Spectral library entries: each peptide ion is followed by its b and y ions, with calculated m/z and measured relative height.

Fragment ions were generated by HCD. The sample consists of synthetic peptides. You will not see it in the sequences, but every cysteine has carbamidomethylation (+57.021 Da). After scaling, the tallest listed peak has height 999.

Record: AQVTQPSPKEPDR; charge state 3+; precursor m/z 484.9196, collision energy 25
175.119 40 y1
200.103 310 b2
299.171 40 b3
371.198 50 y6++
387.199 40 y3
463.241 200 y8++
516.241 10 y4
527.270 40 y9++
577.794 360 y10++
627.328 999 y11++
691.357 20 y12++
741.389 40 y6
828.421 20 y7
925.474 150 y8

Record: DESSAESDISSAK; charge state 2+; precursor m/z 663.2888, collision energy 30
147.113 50 y1
218.150 70 y2
245.077 999 b2
305.182 130 y3
332.109 240 b3
392.214 320 y4
419.141 40 b4
454.222 10 y9++
490.178 70 b5
505.298 180 y5
541.254 30 y11++
619.221 30 b6
620.325 150 y6
707.357 659 y7
836.400 829 y8
907.437 729 y9
994.469 609 y10
1081.501 869 y11

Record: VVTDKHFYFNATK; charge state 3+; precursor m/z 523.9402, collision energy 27
147.113 30 y1
199.144 150 b2
248.160 20 y2
319.198 10 y3
433.241 10 y4
445.724 10 y7++
514.253 70 y8++
578.301 110 y9++
580.309 60 y5
635.814 40 y10++
686.338 999 y11++
735.872 280 y12++
743.372 70 y6
890.441 70 y7
1027.500 60 y8

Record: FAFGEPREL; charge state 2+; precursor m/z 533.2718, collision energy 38
132.102 30 y1
219.113 260 b2
366.181 70 b3
417.246 20 y3
514.298 999 y4
643.341 70 y5
700.362 579 y6
847.431 619 y7
918.468 230 y8

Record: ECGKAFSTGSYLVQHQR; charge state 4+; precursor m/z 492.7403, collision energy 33
175.119 290 y1
220.622 30 y3++
284.651 50 y4++
303.178 270 y2
334.185 120 y5++
390.727 210 y6++
440.236 599 y3
472.259 210 y7++
515.775 190 y8++
541.286 60 y14+++
544.286 400 y9++
560.294 30 y15+++
568.295 889 y4
594.810 200 y10++
638.326 160 y11++
667.363 999 y5
747.378 60 y13++
780.448 390 y6
943.511 110 y7
1030.543 40 y8
1087.564 60 y9

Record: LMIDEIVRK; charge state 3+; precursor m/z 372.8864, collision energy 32
147.113 240 y1
245.132 130 b2
258.187 30 y4++
303.214 90 y2
322.708 20 y5++
380.222 90 y6++
402.282 270 y3
436.764 70 y7++
502.284 20 y8++
515.366 250 y4
644.409 400 y5
759.436 999 y6
872.520 130 y7